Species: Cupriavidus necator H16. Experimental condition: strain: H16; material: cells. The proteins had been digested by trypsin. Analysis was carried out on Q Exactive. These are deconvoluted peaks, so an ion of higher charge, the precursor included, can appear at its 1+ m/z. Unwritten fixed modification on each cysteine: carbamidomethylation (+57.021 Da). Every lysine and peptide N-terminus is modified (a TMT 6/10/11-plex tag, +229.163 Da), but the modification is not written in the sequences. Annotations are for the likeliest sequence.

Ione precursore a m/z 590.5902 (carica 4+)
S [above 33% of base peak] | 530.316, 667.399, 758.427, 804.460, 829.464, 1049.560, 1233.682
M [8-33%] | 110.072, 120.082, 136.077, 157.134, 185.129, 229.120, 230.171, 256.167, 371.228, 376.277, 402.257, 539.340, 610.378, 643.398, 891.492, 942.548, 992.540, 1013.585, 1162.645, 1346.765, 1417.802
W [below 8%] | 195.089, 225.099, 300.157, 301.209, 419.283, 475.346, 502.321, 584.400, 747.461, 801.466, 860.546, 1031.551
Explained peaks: 376.277 y1 +K; 539.340 y2 +Y; 610.378 y3 +A; 667.399 y4 +G; 804.460 y5 +H; 891.492 y6 +S; 992.540 y7 +T; 1049.560 y8 +G; 1162.645 y9 +I; 1233.682 y10 +A; 1346.765 y11 +I; 1417.802 y12 +A; 801.466 y14^2 +AL; 301.209 b1 +A; 402.257 b2 +T; 530.316 b3 +Q; 643.398 b4 +L; 758.427 b5 +D; 829.464 b6 +A; 942.548 b7 +L; 1013.585 b8 +A; 1031.551 y8-H2O; 502.321 a3; 157.134 int(AL-CO); 185.129 int(AL); 195.089 int(HG); 225.099 int(SH); 229.120 int(LD); 256.167 int(ALA); 300.157 int(LDA); 110.072 immonium H; 136.077 immonium Y; 230.171 tag ion
Leading candidate: ATQLDALAIAIGTSHGAYK [almost certain, 99%]
PTMs: only the fixed ones; Chemical formula: C100[13C]8H177N25[15N]2O31; Theoretical neutral mass: 2358.3313 Da; Mass error: +0.2 ppm; Protein's organism: Cupriavidus necator; Measured neutral mass: 2358.332 Da; Stretches of unproven order: none